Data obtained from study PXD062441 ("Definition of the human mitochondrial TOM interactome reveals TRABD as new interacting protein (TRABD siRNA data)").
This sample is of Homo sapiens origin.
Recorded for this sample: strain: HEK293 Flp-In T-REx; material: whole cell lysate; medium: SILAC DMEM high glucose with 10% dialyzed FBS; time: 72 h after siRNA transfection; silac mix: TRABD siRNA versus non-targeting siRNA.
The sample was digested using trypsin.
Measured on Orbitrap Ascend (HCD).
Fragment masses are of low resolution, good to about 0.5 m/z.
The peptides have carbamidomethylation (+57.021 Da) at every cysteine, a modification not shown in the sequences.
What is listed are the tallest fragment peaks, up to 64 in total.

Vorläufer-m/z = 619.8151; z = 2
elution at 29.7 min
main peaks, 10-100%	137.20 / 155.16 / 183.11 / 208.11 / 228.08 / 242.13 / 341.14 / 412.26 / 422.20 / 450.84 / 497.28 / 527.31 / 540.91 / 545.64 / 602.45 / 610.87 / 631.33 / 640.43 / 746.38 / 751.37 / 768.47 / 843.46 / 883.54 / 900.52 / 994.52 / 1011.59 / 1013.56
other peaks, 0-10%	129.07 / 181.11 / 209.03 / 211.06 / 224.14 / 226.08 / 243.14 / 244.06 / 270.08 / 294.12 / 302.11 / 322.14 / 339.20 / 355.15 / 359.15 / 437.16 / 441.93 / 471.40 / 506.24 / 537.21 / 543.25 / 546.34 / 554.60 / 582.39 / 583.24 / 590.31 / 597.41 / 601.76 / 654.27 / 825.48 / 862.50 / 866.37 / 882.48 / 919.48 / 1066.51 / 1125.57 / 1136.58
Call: QPLGPDGSQGFK[+8.0142], 99%
Modifications: a heavy SILAC label on K12
Elemental formula: C48[13C]6H83N13[15N]2O18
Monoisotopic mass: 1237.6182 Da
Mass error: -2.1 ppm
Share of listed intensity explained: 45%
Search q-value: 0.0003
Protein match: SUZ RNA-binding domain-containing (SZRD1, Q7Z422)
Position in protein: 138-149
Taxon: Homo sapiens
Residues the ladder does not order: Q1-P2, G7-Q9
Ions assigned:
y1: 155.16
y2: 302.11
y3: 359.15
y6: 631.33
y7: 746.38
y8: 843.46
y8^2+: 422.20
y9: 900.52
y9^2+: 450.84
y10: 1013.56
b2: 226.08
b3: 339.20
y1-H2O: 137.20
y3-H2O: 341.14
y8-H2O: 825.48
y9-H2O: 882.48
b2-H2O: 208.11
b3-NH3: 322.14
b6-H2O: 590.31
b9-H2O: 862.50
b10-H2O: 919.48
b11-H2O: 1066.51
prec-H2O^2+: 610.87